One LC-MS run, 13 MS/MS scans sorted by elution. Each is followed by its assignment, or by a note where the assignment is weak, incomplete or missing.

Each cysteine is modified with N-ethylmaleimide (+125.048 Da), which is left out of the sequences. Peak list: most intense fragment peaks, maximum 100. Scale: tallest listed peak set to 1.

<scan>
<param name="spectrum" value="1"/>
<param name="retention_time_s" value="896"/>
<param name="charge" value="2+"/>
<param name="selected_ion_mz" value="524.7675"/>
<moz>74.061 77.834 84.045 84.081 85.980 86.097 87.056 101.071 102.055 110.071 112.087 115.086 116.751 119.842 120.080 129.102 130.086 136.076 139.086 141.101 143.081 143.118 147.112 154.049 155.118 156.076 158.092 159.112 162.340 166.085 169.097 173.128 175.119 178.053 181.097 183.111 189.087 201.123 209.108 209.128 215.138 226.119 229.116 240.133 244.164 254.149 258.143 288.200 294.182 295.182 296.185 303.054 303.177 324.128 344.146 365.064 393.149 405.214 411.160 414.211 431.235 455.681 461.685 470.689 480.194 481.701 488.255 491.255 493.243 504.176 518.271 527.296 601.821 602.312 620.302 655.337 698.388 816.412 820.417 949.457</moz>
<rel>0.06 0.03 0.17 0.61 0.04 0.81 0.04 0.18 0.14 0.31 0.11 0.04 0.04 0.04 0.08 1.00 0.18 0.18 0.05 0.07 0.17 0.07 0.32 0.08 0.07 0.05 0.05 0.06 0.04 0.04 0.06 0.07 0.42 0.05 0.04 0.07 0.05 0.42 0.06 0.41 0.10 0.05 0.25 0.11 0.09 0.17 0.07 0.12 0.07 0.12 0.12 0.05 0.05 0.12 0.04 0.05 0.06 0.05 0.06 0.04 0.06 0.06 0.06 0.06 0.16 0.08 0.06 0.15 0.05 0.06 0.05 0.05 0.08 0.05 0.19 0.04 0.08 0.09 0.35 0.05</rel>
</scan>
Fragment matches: 175.119 = y1 +R, 491.255 = y4 +SQT, 620.302 = y5 +E, 820.417 = y7 +SL, 949.457 = y8 +E, 229.116 = b2 +VE, 158.092 = y1-NH3, 201.123 = a2, 74.061 = imm. T, 84.045 = imm. E-H2O, 86.097 = imm. L/I, 101.071 = imm. Q, 102.055 = imm. E, 112.087 = imm. R-NH3
Interpretation: VESLESQTR (confidence 65%)

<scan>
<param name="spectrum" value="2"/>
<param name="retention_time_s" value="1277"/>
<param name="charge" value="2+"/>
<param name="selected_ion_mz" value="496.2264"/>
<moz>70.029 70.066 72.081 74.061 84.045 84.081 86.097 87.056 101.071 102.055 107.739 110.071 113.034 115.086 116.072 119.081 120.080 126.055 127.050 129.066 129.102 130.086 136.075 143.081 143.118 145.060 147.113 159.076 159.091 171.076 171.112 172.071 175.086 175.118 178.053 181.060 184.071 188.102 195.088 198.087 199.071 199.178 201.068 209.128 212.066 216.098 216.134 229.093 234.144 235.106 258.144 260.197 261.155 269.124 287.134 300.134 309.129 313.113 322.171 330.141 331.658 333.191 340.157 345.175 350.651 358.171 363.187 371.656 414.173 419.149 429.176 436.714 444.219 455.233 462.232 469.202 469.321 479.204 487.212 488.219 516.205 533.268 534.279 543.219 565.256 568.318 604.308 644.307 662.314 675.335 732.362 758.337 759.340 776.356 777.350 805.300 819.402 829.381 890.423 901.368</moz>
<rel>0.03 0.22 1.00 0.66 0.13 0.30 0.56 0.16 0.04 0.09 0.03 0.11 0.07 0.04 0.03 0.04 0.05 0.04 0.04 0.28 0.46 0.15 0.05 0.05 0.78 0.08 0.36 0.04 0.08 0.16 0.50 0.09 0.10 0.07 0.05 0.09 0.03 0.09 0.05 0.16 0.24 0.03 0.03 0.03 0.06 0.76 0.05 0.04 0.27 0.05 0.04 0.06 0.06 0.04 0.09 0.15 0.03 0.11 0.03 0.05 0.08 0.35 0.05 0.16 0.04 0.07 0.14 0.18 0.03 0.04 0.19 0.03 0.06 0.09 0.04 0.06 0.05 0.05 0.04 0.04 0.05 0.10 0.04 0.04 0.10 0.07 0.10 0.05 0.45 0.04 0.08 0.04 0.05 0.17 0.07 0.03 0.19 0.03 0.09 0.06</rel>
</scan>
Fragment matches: no assignments
Interpretation: not identified
Seems to contain ions of: VASGAAAEWK (2+), giving 147.113 = y1, 171.112 = b2, 258.144 = b3, 333.191 = y2, 462.232 = y3, 533.268 = y4, 604.308 = y5, 819.402 = y8

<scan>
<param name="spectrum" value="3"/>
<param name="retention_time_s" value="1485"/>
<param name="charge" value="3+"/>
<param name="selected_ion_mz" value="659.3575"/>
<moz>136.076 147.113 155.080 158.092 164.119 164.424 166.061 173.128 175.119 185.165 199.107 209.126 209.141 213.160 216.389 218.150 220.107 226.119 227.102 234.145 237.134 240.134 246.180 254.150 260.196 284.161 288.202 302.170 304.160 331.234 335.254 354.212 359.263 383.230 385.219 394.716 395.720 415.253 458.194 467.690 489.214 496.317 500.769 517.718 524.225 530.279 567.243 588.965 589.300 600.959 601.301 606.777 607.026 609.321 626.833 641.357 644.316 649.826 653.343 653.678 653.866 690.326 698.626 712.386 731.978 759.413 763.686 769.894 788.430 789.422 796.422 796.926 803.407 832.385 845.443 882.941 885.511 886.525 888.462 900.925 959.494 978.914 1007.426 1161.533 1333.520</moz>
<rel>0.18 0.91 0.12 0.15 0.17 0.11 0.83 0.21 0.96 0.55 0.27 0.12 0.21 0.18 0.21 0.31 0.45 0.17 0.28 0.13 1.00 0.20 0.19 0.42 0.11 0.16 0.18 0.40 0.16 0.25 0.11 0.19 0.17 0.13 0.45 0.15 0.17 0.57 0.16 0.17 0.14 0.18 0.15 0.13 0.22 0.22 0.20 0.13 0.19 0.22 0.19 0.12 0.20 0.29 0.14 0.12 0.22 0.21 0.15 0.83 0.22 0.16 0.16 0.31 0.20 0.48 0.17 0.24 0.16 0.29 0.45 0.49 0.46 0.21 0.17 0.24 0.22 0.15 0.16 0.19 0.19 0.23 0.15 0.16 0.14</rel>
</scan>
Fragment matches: 175.119 = y1 +R, 759.413 = y6, 888.462 = y7 +E, 959.494 = y8 +A, 796.422 = y13^2, 385.219 = b3 +RLD, 609.321 = b10^2, 803.407 = b13^2 +PQY, 158.092 = y1-NH3, 354.212 = y3-NH3, 500.769 = b8-NH3^2, 653.343 = parent-H2O^3, 653.678 = parent-NH3^3, 136.076 = imm. Y, 796.926 = y13^2 iso1
Interpretation: RLDERPIHAEPQYPVR (confidence 65%)

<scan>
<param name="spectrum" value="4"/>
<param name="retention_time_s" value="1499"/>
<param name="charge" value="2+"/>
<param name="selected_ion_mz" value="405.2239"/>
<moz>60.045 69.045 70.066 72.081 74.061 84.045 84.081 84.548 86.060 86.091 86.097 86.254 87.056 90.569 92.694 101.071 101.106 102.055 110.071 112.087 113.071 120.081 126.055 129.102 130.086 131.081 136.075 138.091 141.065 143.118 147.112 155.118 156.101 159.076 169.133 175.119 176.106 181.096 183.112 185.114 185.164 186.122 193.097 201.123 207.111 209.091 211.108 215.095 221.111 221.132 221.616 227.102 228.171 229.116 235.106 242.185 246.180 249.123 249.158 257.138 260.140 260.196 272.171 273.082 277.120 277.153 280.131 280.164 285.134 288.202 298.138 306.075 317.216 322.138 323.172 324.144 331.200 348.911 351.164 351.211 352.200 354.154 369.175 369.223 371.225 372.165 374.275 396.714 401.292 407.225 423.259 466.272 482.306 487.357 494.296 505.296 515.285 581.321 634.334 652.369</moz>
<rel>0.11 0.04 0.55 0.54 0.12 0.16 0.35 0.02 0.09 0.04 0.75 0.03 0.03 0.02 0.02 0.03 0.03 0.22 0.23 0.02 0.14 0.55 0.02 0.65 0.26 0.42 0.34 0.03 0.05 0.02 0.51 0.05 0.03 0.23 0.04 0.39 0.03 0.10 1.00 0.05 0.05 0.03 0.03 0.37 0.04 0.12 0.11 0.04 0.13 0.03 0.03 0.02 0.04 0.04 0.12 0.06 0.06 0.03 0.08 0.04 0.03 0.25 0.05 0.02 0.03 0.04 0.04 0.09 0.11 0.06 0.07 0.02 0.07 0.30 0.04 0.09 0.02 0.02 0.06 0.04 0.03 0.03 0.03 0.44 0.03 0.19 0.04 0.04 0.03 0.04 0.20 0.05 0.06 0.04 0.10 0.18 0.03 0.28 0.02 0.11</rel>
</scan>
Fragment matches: 147.112 = y1 +K, 260.196 = y2 +I, 423.259 = y3 +Y, 494.296 = y4 +A, 229.116 = b2 +EV, 129.102 = y1-H2O, 130.086 = y1-NH3, 242.185 = y2-H2O, 211.108 = b2-H2O, 298.138 = b3-H2O, 369.175 = b4-H2O, 102.055 = a1, 201.123 = a2, 322.138 = int(SAY), 60.045 = imm. S, 72.081 = imm. V, 84.045 = imm. E-H2O, 84.081 = imm. K-NH3, 86.097 = imm. L/I, 101.106 = imm. K, 136.075 = imm. Y
Interpretation: EVSAYIK (confidence 80%)

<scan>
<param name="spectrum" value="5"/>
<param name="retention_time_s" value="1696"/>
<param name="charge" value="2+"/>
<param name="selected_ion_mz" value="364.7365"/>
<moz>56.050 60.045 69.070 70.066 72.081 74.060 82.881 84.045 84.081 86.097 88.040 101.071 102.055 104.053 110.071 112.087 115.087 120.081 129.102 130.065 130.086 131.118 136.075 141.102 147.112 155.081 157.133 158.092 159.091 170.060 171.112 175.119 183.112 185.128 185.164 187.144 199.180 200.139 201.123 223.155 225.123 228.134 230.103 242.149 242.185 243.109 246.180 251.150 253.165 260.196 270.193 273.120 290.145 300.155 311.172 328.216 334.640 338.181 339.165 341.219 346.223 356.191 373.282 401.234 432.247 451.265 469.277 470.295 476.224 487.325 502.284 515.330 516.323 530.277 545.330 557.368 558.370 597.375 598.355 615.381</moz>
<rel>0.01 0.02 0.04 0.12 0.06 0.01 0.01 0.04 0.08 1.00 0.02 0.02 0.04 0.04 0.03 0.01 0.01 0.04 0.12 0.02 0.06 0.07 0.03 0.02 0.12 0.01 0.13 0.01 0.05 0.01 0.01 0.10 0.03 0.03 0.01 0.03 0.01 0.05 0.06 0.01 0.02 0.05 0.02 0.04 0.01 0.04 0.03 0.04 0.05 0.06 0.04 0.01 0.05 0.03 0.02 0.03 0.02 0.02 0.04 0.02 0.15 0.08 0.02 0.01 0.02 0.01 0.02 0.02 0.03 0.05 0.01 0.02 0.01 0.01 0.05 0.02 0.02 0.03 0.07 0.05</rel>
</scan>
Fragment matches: 147.112 = y1 +K, 260.196 = y2 +I, 558.370 = y5 +VAQ, 615.381 = y6 +G, 171.112 = b2 +LG, 341.219 = b4 +VA, 469.277 = b5 +Q, 129.102 = y1-H2O, 130.086 = y1-NH3, 598.355 = y6-NH3, 451.265 = b5-H2O, 242.185 = a3, 228.134 = int(GVA), 356.191 = int(GVAQ), 72.081 = imm. V, 84.045 = imm. Q-NH3, 84.081 = imm. K-NH3, 86.097 = imm. L/I, 101.071 = imm. Q
Interpretation: LGVAQIK (confidence 40%) / LGQLGLK (confidence 10%)

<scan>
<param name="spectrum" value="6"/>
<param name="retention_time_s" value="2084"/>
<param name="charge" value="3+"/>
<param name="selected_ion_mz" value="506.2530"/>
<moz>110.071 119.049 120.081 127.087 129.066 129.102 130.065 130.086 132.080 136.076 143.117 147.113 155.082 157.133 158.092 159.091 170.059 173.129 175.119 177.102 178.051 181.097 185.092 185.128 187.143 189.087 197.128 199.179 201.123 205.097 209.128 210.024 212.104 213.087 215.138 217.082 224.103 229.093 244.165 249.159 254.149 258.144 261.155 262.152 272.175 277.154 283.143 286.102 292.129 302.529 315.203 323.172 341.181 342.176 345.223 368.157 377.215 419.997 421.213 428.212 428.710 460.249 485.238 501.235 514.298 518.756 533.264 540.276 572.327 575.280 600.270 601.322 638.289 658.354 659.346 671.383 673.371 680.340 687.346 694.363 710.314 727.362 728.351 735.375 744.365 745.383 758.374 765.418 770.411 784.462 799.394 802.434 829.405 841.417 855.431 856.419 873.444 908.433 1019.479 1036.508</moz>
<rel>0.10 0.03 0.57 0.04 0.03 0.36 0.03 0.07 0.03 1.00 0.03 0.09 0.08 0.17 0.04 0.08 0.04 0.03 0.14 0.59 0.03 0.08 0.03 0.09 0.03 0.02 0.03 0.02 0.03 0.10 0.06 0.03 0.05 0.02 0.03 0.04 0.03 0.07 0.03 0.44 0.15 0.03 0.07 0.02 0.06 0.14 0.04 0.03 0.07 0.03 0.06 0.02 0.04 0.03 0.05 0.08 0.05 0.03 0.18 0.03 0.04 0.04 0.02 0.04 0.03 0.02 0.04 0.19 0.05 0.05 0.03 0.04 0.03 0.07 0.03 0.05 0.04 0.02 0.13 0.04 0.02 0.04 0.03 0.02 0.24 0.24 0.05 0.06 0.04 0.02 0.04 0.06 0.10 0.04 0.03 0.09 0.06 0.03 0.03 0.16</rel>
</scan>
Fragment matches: no assignments
Interpretation: no confident match
Seems to contain ions of: DGPGFYTTR (2+), giving 175.119 = y1, 377.215 = y3, 540.276 = y4, 687.346 = y5, 744.365 = y6, 841.417 = y7

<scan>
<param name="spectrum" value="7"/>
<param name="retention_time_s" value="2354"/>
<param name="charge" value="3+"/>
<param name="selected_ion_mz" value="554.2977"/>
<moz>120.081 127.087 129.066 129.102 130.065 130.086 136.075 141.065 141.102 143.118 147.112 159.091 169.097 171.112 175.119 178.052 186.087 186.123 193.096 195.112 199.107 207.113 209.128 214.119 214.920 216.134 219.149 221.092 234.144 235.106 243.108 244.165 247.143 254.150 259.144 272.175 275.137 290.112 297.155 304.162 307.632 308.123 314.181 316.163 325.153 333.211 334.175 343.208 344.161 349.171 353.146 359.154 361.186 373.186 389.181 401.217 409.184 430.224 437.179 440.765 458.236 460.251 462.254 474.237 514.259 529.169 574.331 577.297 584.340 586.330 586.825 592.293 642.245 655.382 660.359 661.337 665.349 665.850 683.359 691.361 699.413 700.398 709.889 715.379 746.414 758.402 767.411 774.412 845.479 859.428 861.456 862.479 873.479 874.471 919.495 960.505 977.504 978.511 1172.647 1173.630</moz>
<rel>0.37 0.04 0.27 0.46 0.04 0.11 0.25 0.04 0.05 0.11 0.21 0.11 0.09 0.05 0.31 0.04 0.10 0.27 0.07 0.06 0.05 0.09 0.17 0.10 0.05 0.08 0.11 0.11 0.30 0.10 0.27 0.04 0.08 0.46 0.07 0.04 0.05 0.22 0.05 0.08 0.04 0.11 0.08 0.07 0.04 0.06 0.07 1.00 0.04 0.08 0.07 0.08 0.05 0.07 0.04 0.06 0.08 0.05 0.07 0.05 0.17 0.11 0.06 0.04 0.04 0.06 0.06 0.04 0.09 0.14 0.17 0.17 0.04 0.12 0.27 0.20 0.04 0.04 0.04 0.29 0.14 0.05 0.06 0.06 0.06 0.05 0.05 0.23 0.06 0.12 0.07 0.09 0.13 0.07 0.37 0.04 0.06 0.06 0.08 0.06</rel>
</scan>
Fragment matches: no assignments
Interpretation: unidentified
Seems to contain ions of: KADIGVAM(ox)GIVGSDVSK (3+), giving 147.112 = y1, 234.144 = y2, 333.211 = y3, 584.340 = b6, 592.293 = y6, 655.382 = b7, 691.361 = y7, 859.428 = b9

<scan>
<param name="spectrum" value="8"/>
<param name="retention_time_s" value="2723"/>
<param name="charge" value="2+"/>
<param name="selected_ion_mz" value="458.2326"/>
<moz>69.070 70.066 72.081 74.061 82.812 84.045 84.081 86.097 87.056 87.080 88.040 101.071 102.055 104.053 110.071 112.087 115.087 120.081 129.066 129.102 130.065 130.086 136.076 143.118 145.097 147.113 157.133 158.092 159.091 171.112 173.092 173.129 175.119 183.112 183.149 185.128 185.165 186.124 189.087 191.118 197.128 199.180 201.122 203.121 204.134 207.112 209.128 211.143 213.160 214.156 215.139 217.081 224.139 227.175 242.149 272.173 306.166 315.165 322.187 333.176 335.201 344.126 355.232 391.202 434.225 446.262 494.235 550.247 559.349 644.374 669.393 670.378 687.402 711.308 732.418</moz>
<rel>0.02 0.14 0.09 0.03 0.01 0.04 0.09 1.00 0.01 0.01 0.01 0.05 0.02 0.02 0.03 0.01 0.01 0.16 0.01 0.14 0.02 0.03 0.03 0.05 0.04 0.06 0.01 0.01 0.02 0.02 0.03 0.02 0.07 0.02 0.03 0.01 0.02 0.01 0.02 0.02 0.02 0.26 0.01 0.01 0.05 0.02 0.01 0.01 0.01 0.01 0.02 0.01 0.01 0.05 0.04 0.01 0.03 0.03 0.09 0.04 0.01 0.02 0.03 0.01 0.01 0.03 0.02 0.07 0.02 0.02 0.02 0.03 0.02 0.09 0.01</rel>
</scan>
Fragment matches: 147.113 = y1 +K, 446.262 = y4 +GIE, 559.349 = y5 +L, 687.402 = y6 +Q, 129.102 = y1-H2O, 130.086 = y1-NH3, 669.393 = y6-H2O, 670.378 = y6-NH3, 335.201 = y6-H2O^2, 84.045 = imm. E-H2O, 84.081 = imm. K-NH3, 86.097 = imm. L/I, 101.071 = imm. Q, 102.055 = imm. E
Interpretation: CQLGIEK (confidence 65%)

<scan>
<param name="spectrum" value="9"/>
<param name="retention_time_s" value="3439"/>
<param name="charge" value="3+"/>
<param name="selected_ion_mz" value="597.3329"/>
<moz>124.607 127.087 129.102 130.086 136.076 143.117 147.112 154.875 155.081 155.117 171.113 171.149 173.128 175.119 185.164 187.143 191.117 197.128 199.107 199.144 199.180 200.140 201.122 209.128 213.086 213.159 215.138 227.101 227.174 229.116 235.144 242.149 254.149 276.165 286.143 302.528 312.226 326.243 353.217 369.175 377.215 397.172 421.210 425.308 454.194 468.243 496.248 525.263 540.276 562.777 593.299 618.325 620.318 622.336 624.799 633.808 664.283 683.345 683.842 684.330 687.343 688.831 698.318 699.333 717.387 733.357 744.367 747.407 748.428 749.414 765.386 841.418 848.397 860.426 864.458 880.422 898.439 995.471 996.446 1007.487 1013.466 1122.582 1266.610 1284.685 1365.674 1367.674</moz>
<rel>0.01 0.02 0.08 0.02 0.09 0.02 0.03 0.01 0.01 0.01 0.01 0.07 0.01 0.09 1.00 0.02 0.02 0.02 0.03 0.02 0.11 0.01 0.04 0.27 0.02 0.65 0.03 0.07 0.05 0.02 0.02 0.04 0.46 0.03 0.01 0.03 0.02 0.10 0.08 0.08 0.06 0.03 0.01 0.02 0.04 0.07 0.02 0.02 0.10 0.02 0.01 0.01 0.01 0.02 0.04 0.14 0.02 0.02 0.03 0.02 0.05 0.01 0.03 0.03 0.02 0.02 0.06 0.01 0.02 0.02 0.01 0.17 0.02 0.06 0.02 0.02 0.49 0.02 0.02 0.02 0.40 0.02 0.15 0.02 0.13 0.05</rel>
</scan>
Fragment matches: no assignments
Interpretation: no peptide assigned

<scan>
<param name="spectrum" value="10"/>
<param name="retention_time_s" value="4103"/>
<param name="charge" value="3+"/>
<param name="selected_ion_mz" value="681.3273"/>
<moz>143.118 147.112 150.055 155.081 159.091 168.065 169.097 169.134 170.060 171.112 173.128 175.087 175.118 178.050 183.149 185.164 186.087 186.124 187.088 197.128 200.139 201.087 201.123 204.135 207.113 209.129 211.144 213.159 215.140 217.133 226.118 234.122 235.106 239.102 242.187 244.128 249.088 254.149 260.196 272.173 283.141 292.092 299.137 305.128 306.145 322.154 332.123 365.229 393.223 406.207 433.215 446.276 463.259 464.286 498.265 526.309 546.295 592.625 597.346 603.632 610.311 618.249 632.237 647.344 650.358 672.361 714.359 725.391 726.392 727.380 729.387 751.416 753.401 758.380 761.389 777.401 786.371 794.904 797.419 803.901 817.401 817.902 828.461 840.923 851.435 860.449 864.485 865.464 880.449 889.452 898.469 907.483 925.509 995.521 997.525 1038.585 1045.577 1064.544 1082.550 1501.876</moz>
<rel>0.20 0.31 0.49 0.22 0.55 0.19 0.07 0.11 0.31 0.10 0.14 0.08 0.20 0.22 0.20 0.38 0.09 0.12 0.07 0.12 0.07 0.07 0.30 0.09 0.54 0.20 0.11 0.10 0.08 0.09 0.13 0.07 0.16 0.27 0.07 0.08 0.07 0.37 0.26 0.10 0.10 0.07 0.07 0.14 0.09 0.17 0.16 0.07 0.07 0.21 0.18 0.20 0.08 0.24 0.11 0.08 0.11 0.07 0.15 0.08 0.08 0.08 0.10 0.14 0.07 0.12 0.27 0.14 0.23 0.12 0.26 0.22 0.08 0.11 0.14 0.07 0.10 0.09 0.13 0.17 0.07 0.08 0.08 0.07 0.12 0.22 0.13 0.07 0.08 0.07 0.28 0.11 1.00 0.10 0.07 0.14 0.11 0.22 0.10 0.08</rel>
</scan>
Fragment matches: no assignments
Interpretation: unidentified

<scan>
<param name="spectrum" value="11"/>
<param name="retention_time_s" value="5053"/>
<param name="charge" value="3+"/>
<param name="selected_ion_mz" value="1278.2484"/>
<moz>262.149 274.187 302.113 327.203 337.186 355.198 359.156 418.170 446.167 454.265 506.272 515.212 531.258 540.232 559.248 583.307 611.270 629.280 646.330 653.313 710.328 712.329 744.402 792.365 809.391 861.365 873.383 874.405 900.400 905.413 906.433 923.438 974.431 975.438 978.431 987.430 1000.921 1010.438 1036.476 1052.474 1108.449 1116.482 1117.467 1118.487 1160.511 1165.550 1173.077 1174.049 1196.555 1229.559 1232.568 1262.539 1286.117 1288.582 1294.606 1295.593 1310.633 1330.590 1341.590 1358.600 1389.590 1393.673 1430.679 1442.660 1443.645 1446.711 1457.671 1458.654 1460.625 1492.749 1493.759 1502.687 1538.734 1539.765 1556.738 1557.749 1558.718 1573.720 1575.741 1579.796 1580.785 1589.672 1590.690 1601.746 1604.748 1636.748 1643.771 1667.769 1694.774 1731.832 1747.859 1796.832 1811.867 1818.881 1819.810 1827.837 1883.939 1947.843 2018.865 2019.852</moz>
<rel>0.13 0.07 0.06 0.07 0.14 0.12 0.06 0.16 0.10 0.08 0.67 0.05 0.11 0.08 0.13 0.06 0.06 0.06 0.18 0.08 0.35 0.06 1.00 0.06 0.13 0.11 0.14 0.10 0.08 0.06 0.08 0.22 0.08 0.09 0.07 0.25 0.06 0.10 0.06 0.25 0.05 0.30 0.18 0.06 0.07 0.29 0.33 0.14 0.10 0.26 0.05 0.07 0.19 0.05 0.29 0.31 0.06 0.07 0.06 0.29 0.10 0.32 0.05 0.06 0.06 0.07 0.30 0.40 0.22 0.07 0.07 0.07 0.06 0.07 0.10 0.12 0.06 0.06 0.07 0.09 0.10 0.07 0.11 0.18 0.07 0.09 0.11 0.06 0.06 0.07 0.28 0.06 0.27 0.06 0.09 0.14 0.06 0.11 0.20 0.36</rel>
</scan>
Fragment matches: no assignments
Interpretation: no peptide assigned

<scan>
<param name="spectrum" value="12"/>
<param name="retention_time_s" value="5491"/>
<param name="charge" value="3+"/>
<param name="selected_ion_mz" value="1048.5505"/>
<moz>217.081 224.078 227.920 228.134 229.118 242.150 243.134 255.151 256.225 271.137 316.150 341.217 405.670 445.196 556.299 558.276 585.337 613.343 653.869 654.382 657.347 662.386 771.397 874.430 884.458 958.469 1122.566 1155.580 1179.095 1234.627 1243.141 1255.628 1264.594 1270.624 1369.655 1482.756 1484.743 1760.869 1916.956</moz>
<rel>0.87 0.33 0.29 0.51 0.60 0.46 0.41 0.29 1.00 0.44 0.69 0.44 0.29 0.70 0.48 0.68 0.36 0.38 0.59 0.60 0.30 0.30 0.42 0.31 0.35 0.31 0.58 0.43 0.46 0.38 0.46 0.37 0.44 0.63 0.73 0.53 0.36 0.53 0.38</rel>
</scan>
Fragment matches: no assignments
Interpretation: no peptide assigned

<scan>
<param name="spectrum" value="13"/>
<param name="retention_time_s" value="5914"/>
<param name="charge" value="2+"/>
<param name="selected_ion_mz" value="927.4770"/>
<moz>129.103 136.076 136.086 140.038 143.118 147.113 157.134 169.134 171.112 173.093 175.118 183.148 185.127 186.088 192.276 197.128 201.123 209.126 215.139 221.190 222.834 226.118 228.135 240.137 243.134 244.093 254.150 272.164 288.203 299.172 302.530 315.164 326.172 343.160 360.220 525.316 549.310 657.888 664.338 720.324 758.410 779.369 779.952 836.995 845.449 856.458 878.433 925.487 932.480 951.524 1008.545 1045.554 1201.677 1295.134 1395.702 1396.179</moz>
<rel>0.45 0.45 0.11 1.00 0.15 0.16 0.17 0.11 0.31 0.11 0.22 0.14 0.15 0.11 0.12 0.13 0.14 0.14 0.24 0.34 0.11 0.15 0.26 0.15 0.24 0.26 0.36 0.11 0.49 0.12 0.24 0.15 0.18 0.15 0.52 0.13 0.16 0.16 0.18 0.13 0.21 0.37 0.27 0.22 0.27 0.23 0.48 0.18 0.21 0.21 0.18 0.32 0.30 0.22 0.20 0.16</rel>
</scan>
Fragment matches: no assignments
Interpretation: not identified

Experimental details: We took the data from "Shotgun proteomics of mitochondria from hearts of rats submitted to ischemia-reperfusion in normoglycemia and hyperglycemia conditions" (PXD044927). organism=Rattus norvegicus. Study of how hyperglycemia affects heart sensitivity to ischemia-reperfusion. Isolated rat hearts were perfused ex vivo with normoglycemic or hyperglycemic Krebs-Henseleit buffer and submitted to ischemia-reperfusion, and cardiac mitochondria were analysed by label-free shotgun proteomics. Conditions of this sample: material: cardiac mitochondria; treatment: ex vivo ischemia-reperfusion; medium: hyperglycemic Krebs-Henseleit buffer. The peptides result from digestion with trypsin. Instrument: Q Exactive HF.